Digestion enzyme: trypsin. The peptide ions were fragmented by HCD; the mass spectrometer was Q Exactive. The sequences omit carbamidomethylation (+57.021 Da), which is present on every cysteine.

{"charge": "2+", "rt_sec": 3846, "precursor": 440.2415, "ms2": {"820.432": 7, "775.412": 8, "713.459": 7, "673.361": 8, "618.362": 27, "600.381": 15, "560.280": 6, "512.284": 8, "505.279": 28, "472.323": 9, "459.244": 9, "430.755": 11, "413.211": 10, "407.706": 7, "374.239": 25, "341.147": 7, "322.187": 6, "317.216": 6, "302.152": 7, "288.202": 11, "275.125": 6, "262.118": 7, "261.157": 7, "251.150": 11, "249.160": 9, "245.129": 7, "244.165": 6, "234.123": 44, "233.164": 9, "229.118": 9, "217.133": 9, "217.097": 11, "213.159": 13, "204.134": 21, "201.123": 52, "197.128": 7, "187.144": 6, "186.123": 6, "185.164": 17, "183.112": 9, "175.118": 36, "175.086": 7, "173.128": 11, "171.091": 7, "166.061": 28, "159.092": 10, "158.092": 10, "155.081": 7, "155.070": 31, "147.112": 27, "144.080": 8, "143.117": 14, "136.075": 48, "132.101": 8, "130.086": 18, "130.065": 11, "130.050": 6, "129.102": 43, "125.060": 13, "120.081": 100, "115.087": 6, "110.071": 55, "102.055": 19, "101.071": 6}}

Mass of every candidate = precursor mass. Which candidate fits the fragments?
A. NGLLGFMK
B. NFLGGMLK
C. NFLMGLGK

Chosen: C (NFLMGLGK). How many b and y ions does each candidate match? 1 for A, 4 for B and 7 for C.

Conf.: 99%
Ions assigned:
* 147.112 = y1
* 204.134 = y2
* 317.216 = y3
* 374.239 = y4
* 505.279 = y5
* 618.362 = y6
* 262.118 = b2
* 129.102 = y1-H2O
* 130.086 = y1-NH3
* 186.123 = y2-H2O
* 234.123 = a2
* 302.152 = LMG internal
* 120.081 = immonium F